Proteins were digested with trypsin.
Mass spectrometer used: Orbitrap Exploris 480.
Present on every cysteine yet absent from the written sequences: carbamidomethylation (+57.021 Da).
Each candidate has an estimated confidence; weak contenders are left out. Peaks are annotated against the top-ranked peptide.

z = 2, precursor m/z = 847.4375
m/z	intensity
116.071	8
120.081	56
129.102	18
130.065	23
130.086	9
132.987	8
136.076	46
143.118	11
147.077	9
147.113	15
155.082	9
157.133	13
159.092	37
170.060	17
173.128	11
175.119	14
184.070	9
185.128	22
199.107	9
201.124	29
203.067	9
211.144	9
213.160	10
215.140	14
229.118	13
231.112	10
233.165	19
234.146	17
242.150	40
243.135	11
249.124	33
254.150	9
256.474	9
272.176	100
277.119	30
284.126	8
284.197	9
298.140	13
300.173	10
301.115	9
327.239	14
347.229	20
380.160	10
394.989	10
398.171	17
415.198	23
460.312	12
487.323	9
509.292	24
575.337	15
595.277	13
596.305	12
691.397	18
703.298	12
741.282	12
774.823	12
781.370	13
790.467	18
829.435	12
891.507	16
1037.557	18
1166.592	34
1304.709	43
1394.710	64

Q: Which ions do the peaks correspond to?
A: 147.113 -> y_1 +K, 234.146 -> y_2 +S, 347.229 -> y_3 +I, 460.312 -> y_4 +I, 575.337 -> y_5 +D, 1037.557 -> y_9, 1166.592 -> y_10 +E, 1394.710 -> y_12 +DI, 300.173 -> b_2 +WI, 415.198 -> b_3 +D, 129.102 -> y_1-H2O, 130.086 -> y_1-NH3, 272.176 -> a_2, 120.081 -> immonium F, 159.092 -> immonium W

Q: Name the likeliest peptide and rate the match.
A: {"WIDIEDTFVDIISK": 0.99}

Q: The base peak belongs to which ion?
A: For m/z 272.176, the assignment is a_2: the first 2 residues (WI), charge 1+, minus CO.